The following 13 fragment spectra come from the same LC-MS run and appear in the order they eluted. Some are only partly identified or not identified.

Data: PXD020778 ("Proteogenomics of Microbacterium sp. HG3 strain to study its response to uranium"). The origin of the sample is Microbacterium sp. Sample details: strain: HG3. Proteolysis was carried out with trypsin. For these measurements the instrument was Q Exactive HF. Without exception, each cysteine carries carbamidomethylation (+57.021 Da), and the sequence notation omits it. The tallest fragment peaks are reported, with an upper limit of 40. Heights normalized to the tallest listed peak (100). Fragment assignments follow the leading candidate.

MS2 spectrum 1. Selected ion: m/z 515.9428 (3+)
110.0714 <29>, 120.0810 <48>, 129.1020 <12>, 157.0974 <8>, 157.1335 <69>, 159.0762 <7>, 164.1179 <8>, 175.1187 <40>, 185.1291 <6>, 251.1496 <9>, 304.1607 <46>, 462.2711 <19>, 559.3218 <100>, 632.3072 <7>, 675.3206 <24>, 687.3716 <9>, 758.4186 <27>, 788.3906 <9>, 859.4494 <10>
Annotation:
175.12,y1
462.27,y4
559.32,y5
687.37,y6
758.42,y7
159.08,b2
675.32,b6
788.39,b7
859.45,b8
157.13,int(LA-28)
185.13,int(LA)
251.15,int(HL)
110.07,immonium H
Best hit: ASEHLHLAQPSLSR
Assignment confidence: 0.99
Modified residues: none; Elemental formula: C66H108N22O21; Mass error: +0.4 ppm

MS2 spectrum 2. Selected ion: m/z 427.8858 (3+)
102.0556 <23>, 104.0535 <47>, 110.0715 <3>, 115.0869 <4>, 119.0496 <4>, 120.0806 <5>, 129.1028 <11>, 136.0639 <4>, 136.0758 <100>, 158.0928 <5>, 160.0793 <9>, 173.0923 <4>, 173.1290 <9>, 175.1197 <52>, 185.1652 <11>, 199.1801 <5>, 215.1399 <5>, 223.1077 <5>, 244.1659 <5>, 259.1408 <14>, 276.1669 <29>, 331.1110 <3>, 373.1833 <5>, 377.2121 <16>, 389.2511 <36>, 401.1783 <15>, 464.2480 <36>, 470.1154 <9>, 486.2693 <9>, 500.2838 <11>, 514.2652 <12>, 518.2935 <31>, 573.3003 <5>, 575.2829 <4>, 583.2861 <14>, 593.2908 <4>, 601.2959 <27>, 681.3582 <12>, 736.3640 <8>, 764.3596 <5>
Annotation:
175.12,y1
276.17,y2
389.25,y3
518.29,y4
681.36,y5
401.18,b3
514.27,b4
601.30,b5
764.36,b6
158.09,y1-17
259.14,y2-17
500.28,y4-18
583.29,b5-18
373.18,a3
486.27,a4
573.30,a5
736.36,a6
215.14,int(LT)
102.06,immonium E
136.08,immonium Y
Best hit: DREISYELTR
Assignment confidence: 0.99
Modified residues: none; Elemental formula: C54H88N16O20; Mass error: -0.4 ppm

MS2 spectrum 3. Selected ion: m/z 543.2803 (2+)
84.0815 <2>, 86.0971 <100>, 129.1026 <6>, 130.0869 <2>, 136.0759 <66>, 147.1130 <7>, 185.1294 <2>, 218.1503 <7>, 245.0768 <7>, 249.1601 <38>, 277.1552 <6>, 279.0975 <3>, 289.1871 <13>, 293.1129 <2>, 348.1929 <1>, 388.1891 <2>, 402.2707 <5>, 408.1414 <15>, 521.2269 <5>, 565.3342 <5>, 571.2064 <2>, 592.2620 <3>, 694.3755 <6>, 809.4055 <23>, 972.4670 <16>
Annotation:
147.11,y1
218.15,y2
289.19,y3
402.27,y4
565.33,y5
694.38,y6
809.41,y7
972.47,y8
277.16,b2
521.23,b4
129.10,y1-18
130.09,y1-17
249.16,a2
185.13,int(LA)
245.08,int(DE)
279.10,int(YD)
293.11,int(EY)
348.19,int(YLA)
408.14,int(YDE)
571.21,int(YDEY)
84.08,immonium K-17
86.10,immonium L/I
136.08,immonium Y
Best hit: IYDEYLAAK
Assignment confidence: 0.99
Modified residues: none; Elemental formula: C51H76N10O16; Mass error: +1.8 ppm

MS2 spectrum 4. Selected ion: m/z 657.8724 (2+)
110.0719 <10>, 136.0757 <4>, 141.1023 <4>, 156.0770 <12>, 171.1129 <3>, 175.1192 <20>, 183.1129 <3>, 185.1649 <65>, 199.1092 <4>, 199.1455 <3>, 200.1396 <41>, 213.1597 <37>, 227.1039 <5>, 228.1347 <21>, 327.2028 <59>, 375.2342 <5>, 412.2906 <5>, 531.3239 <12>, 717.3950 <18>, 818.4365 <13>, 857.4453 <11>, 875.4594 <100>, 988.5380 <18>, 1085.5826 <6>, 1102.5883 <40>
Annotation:
175.12,y1
375.23,y3
531.32,y5
717.40,y7
818.44,y8
875.46,y9
988.54,y10
1102.59,y11
213.16,b2
327.20,b3
857.45,y9-18
185.16,a2
171.11,int(IG)
200.14,int(IN-28)
228.13,int(IN)
Best hit: VINIGTGEGVTVR
Assignment confidence: 0.99
Modified residues: none; Elemental formula: C56H99N17O19; Mass error: -0.1 ppm

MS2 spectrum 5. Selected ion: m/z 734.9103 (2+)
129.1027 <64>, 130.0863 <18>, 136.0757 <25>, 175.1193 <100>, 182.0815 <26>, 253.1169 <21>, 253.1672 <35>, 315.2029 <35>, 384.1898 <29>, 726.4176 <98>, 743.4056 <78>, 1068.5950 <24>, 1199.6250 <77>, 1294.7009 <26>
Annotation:
175.12,y1
743.41,y7
1199.63,y11
726.42,b6
1068.60,b10
1294.70,b12
384.19,y3-17
253.17,b2-17
Best hit: IRVELDLTGAPER
Assignment confidence: 0.90
Modified residues: none; Elemental formula: C63H109N19O21; Mass error: +1.0 ppm

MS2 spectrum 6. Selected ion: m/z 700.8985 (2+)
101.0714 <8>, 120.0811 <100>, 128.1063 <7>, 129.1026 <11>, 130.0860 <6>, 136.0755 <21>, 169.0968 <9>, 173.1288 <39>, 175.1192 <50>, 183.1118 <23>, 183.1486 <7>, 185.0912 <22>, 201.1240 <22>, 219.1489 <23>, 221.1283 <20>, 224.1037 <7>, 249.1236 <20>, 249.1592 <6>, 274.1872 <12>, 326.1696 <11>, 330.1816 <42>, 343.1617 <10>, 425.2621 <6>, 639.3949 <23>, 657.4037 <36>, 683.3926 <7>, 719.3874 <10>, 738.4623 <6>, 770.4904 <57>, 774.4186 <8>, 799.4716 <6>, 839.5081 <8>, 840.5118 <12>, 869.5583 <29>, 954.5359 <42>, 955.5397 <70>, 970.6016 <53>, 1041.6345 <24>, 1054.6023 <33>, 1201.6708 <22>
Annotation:
175.12,y1
425.26,y3
639.39,y5
738.46,y6
839.51,y7
954.54,y8
201.12,b2
183.11,b2-18
330.18,b3-18
173.13,a2
120.08,immonium F
Best hit: VTFVDTVTLHLR
Assignment confidence: 0.99
Modified residues: none; Elemental formula: C64H105N17O18; Mass error: +0.1 ppm

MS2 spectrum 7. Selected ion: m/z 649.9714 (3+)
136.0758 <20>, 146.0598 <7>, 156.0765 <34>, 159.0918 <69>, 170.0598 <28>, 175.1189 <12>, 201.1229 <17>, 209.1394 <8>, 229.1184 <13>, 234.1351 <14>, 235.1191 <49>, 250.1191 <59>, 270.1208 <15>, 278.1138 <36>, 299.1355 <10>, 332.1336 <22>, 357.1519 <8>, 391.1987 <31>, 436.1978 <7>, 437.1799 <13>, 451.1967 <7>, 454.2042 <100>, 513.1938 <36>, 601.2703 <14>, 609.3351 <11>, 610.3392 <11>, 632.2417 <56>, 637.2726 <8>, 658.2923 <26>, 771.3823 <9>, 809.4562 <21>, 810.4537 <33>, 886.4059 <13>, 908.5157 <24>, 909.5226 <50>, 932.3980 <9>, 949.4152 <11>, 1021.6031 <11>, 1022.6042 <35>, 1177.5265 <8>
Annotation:
156.08,y1
270.12,y2
357.15,y3
454.20,y4
601.27,y5
658.29,y6
771.38,y7
886.41,y8
637.27,b5
949.42,b8
1177.53,b10
436.20,y4-18
437.18,y4-17
932.40,b8-17
299.14,int(PSN)
451.20,int(PDHT)
159.09,immonium W
Best hit: WPDHTPSQIDLGFPSNH
Assignment confidence: 0.99
Modified residues: none; Elemental formula: C88H122N24O27; Mass error: +0.6 ppm
Probably mixed in: NYIVSIAYVTR (2+), giving y1 175.12, b2 278.11, b3 391.20, y5 609.34, y7 809.46, y8 908.52, y9 1021.60

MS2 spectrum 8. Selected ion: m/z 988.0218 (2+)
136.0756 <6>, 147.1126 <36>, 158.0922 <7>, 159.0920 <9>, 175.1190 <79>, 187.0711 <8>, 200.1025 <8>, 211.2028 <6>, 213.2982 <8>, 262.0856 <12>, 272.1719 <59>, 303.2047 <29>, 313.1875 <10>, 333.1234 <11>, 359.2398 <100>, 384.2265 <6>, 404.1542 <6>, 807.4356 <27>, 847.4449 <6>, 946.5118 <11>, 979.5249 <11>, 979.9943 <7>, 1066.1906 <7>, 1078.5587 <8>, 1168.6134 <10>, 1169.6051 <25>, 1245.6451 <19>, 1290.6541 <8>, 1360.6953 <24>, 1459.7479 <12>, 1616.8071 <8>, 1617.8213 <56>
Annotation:
175.12,y1
359.24,y3
807.44,y7
1078.56,y9
200.10,b2
313.19,b3
384.23,b4
1168.61,b10
1616.81,b14
158.09,y1-17
187.07,int(DA)
136.08,immonium Y
159.09,immonium W
Best hit: QALAWVIDRDAYVDIAR
Assignment confidence: 0.90
Modified residues: none; Elemental formula: C89H139N25O26; Mass error: -1.7 ppm
Probably mixed in: M(ox)NAALVDGEIVGFVGSGPAR (2+), giving b2 262.09, b3 333.12, y9 847.44, y10 946.51, y15 1459.75

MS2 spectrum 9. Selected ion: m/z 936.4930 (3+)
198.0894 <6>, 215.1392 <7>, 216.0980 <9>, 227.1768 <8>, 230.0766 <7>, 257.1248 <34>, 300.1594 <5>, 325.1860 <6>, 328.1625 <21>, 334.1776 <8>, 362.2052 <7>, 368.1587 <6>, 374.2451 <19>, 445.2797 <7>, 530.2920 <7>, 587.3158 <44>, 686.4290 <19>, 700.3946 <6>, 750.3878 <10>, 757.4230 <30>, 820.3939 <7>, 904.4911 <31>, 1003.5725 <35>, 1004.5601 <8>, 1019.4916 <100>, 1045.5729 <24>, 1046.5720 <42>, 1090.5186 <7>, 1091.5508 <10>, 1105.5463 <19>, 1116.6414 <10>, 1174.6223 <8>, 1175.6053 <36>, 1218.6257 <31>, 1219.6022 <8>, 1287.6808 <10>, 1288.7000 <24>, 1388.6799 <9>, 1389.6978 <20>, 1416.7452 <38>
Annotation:
362.21,y4
530.29,y6
587.32,y7
700.39,y8
757.42,y9
904.49,y10
1003.57,y11
1116.64,y12
215.14,b2
1105.55,b10
1218.63,b11
198.09,int(GTG-18)
216.10,int(GTG)
325.19,int(GIGP)
Best hit: TLGQKEYVDAIEENTIVFGIGPAGTGK
Assignment confidence: 0.90
Modified residues: none; Elemental formula: C125H199N31O42; Mass error: +6.5 ppm

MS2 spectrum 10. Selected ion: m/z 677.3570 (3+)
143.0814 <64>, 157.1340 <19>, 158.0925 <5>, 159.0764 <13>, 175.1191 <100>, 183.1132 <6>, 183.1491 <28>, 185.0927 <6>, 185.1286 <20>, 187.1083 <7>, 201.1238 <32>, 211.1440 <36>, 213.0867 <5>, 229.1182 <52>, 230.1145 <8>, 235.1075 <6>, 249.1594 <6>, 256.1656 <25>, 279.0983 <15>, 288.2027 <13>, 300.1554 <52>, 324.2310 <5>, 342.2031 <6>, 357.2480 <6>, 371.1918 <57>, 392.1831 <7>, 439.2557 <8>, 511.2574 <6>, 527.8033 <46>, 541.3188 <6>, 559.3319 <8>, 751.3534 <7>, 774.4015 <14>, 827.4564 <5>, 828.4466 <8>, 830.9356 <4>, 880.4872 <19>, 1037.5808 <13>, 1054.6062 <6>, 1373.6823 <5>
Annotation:
175.12,y1
559.33,y4
1054.61,y9
527.80,y9^2
143.08,b2
256.17,b3
371.19,b4
158.09,y1-17
541.32,y4-18
1037.58,y9-17
157.13,int(AL-28)
183.15,int(PI-28)
185.09,int(DP-28)
185.13,int(AL)
201.12,int(LD-28)
211.14,int(PI)
213.09,int(DP)
229.12,int(LD)
279.10,int(YD)
300.16,int(ALD)
342.20,int(LDL)
392.18,int(DLY)
Best hit: AALDLYDVDPIGLDRLDR
Assignment confidence: 0.90
Modified residues: none; Elemental formula: C89H144N24O30; Mass error: +0.6 ppm

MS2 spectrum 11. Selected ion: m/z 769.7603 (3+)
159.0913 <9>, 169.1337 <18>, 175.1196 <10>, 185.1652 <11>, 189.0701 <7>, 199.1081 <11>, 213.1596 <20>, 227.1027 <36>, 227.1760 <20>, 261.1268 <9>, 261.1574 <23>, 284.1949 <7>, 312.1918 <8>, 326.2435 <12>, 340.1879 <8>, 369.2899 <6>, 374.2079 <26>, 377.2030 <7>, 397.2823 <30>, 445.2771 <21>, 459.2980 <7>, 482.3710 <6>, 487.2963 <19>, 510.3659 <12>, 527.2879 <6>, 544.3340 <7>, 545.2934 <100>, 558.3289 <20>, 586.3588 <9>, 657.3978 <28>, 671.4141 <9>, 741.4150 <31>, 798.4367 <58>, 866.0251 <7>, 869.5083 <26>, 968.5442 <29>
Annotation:
377.20,y3
545.29,y5
741.42,y7
798.44,y8
968.54,y10
213.16,b2
869.51,b10
527.29,y5-18
185.17,a2
189.07,int(MG)
199.11,int(PE-28)
227.10,int(PE)
340.19,int(PEI)
Best hit: IVVGTSAGLAPEIMGLGPVPATEK
Assignment confidence: 0.90
Modified residues: none; Elemental formula: C103H175N25O32S; Mass error: +1.5 ppm

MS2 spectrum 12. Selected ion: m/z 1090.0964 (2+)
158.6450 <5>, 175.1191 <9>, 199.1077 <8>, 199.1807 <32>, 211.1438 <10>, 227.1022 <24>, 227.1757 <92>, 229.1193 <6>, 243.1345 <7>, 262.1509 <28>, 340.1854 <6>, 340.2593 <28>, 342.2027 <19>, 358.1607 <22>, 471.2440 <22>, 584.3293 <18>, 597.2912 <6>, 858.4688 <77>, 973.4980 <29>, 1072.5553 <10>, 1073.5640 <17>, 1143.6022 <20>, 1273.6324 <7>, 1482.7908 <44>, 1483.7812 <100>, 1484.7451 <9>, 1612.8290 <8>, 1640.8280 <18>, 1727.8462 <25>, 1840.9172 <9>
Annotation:
175.12,y1
858.47,y8
973.50,y9
1072.56,y10
1143.60,y11
1482.79,y14
227.18,b2
340.26,b3
199.18,a2
199.11,int(EP-28)
211.14,int(PL)
227.10,int(EP)
229.12,int(LD)
243.13,int(LE)
340.19,int(EPL)
342.20,int(ILD)
358.16,int(LDE)
471.24,int(ILDE)
Best hit: LLILDEPLEAVDPVSGETIR
Assignment confidence: 0.90
Modified residues: none; Elemental formula: C97H163N23O33; Mass error: -0.1 ppm

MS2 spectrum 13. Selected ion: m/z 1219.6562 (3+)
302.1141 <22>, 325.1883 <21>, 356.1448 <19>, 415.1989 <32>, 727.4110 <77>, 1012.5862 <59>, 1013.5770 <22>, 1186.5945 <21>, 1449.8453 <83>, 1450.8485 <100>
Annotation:
727.41,y7
1012.59,y10
1449.85,y14
302.11,b2
415.20,b3
325.19,int(PVQ)
356.14,int(PEE)
1450.85,y14 isotope
Best hit: DWLLESGAELAPEELIIADAAPVQISVVPAAIAER
Assignment confidence: 0.60